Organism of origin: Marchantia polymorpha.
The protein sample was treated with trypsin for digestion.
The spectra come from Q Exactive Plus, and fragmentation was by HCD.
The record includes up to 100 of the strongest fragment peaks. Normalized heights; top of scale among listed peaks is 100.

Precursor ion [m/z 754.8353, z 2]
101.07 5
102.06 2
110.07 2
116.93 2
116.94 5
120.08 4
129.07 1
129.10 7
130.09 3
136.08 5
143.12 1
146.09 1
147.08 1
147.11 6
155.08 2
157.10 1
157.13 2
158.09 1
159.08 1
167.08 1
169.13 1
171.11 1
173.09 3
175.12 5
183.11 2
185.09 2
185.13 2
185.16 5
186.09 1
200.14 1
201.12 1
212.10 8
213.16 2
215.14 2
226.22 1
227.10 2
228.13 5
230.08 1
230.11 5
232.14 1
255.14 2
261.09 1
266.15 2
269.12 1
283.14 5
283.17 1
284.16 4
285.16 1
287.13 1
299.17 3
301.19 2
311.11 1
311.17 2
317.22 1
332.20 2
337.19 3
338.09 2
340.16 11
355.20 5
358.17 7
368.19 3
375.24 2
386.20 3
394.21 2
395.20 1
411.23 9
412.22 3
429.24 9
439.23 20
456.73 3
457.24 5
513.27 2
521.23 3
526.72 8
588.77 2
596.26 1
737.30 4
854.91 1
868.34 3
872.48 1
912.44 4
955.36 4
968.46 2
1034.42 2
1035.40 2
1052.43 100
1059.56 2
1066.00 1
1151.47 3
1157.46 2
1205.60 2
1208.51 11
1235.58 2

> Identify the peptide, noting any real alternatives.
AGTAGVPSMSEWC(+57.02)R
Confidence: very high

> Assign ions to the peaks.
y1 +R: 175.12
y3 +WC(+57.02): 521.23
y5 +SE: 737.30
y6 +M: 868.34
y7 +S: 955.36
y8 +P: 1052.43
y8²⁺: 526.72
y10 +GV: 1208.51
b2 +AG: 129.07
b3 +T: 230.11
b5 +AG: 358.17
b6 +V: 457.24
y1-NH3: 158.09
y8-H2O: 1034.42
y8-NH3: 1035.40
b3-H2O: 212.10
b4-H2O: 283.14
b5-H2O: 340.16
b6-H2O: 439.23
a2: 101.07
a6: 429.24
int(GV-CO): 129.10
int(TA-H2O): 155.08
int(GV): 157.10
int(GT): 159.08
int(PS-H2O): 167.08
int(TA): 173.09
int(PS): 185.09
int(AGV): 228.13
int(VPS-H2O): 266.15
int(VPS): 284.16
int(GTAG): 287.13
E immonium: 102.06

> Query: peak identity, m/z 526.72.
m/z 526.72 corresponds to y8²⁺, i.e. the last 8 residues (PSMSEWCR), charge 2+.

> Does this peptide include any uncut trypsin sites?
No, none.

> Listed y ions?
y1, y3, y5, y6, y7, y8 and y10.